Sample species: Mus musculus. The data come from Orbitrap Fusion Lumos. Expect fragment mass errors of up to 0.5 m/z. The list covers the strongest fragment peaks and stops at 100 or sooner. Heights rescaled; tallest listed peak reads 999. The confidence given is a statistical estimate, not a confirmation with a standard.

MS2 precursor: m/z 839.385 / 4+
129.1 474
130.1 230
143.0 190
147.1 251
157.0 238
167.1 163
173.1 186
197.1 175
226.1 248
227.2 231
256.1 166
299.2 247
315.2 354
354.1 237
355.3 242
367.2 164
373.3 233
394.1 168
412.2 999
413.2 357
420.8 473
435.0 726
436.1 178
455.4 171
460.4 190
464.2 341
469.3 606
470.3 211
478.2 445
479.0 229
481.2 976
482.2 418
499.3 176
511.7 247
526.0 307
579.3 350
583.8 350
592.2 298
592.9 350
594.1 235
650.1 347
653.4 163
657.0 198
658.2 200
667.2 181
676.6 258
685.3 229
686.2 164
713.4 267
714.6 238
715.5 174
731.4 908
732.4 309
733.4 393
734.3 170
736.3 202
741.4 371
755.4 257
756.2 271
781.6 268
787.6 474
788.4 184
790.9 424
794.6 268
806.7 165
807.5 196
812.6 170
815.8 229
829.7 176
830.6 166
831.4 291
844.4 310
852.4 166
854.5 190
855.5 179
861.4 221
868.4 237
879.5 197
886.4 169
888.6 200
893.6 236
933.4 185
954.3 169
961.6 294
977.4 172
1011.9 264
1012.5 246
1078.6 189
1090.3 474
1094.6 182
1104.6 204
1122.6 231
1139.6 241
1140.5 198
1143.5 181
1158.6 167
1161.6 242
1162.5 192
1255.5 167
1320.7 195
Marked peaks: 129.1 a1 or y1-H2O, 147.1 y1, 226.1 a2, 315.2 y3, 373.3 a3, 435.0 b7²⁺, 478.2 b8²⁺, 481.2 y5-H3PO4 or y9-H3PO4²⁺, 579.3 y5, 685.3 b12²⁺, 713.4 b6-H2O, 731.4 b6 or y7-H3PO4, 787.6 b14²⁺, 844.4 b15²⁺, 868.4 b7, 893.6 b16²⁺, 961.6 y9-H3PO4
Best hit: RPFTNDHSLDEGM(+15.99)GLVHSNTATEHIPS(+79.97)PAK
Reliability: 0.95
Other candidates: n/a
PTMs: oxidation on M13 and phosphorylation on S27; Explained intensity: 26%; Residues whose order the peaks leave open: R1-H7, L9-G12, M13-G14, H17-I25, P26-S27, P28-A29